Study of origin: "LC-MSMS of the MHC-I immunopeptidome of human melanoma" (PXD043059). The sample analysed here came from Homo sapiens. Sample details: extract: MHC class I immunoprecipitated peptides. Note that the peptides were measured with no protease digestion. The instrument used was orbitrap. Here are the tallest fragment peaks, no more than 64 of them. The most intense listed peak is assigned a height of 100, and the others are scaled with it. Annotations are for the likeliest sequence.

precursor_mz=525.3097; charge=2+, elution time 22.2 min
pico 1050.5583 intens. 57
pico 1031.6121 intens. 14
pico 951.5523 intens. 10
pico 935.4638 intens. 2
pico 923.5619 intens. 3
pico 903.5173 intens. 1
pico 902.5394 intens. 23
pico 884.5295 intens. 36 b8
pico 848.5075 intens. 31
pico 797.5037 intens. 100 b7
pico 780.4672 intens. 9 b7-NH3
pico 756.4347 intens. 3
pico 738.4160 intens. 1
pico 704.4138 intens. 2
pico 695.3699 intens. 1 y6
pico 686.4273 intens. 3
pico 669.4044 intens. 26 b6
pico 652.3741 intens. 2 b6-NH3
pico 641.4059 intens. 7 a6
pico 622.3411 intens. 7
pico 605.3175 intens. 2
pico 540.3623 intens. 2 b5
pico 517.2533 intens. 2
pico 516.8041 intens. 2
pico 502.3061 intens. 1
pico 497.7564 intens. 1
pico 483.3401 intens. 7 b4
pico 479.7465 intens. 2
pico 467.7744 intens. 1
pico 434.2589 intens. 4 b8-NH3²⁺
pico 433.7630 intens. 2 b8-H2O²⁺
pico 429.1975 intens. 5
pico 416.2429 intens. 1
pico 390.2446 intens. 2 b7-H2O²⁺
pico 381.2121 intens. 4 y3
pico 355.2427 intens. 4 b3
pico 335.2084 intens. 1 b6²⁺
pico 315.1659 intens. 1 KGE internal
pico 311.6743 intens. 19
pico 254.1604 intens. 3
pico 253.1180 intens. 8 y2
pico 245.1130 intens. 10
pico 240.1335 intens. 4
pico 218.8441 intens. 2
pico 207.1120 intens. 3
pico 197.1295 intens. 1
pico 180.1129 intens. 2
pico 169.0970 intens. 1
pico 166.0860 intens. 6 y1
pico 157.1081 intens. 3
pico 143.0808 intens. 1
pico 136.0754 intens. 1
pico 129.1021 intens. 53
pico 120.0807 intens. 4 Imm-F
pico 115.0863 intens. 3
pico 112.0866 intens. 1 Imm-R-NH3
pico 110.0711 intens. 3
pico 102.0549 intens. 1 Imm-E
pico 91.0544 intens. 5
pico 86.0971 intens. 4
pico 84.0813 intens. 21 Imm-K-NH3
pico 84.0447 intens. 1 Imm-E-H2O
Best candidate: RVVKGEKSF [0.99]
Chemical formula: C47H80N14O13; Calculated monoisotopic mass: 1048.6029 Da; Intensity explained: 46%; Cleavages seen: 6 of 8; From protein: Major vault protein (MVP, Q14764); Protein positions: 300-308; Organism: Homo sapiens; Measured neutral mass: 1048.605 Da